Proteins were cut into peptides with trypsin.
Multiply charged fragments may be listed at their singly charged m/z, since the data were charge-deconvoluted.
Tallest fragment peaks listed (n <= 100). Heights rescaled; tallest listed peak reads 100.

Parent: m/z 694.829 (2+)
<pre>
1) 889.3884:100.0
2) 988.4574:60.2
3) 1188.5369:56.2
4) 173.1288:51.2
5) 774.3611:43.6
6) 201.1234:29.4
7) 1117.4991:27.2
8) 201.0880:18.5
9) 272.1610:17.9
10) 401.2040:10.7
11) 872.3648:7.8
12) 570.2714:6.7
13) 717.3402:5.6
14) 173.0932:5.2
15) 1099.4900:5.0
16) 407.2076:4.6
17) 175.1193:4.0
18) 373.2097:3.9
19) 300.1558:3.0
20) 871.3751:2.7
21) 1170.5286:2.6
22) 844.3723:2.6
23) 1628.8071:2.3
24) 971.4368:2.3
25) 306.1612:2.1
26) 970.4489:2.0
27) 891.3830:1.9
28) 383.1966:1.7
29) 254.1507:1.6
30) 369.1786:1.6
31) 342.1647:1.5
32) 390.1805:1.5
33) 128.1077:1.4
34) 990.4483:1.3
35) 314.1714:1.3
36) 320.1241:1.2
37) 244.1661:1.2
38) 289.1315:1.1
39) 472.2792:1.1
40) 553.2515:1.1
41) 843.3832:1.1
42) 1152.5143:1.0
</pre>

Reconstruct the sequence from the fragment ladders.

With m/z 694.829 and charge 2+, the precursor has a neutral mass of 1387.643 Da.

The y ladder begins at 19.018 (water plus a proton) and is read from the C-terminus:
y1 175.1193: +156.1015 = R
y2 306.1612: +131.0419 = M
y3 407.2076: +101.0464 = T
y4 570.2714: +163.0638 = Y
y5 717.3402: +147.0688 = F
y6 774.3611: +57.0209 = G
y7 889.3884: +115.0273 = tentatively D
y8 988.4574: +99.0690 = V
y9 1117.4991: +129.0417 = E
y10 1188.5369: +71.0378 = A
Last y -> MH+ (whole peptide): 200.11 = a gap that could be L/I + S, or T + V

For the b series, read from the N-terminus and start from a proton (1.007):
b2 201.1234: +200.1161 = a gap that could be L/I + S, or T + V
b3 272.1610: +71.0376 = A
b4 401.2040: +129.0430 = E

Result: [200.1161 Da]AEV[115.0273 Da]GFYTMR, incomplete where a mass is shown.

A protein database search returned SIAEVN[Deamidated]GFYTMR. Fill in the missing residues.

Gap 200.1161 -> SI (200.116)
Gap 115.0273 -> N[Deamidated] (115.027)
The peptide's calculated mass is 1387.644 Da.

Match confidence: 99%
Explained peaks: 173.0932 int. AE-CO | 173.1288 a2 | 175.1193 y1 | 201.0880 int. AE | 201.1234 b2 | 244.1661 a3 | 254.1507 b3-H2O | 272.1610 b3 | 289.1315 y2-NH3 | 300.1558 int. AEV | 306.1612 y2 | 314.1714 int. IAE | 320.1241 int. N[Deamidated]GF | 373.2097 a4 | 383.1966 b4-H2O | 390.1805 y3-NH3 | 401.2040 b4 | 407.2076 y3 | 570.2714 y4 | 717.3402 y5 | 774.3611 y6 | 871.3751 y7-H2O | 872.3648 y7-NH3 | 889.3884 y7 | 970.4489 y8-H2O | 971.4368 y8-NH3 | 988.4574 y8 | 1099.4900 y9-H2O | 1117.4991 y9 | 1170.5286 y10-H2O | 1188.5369 y10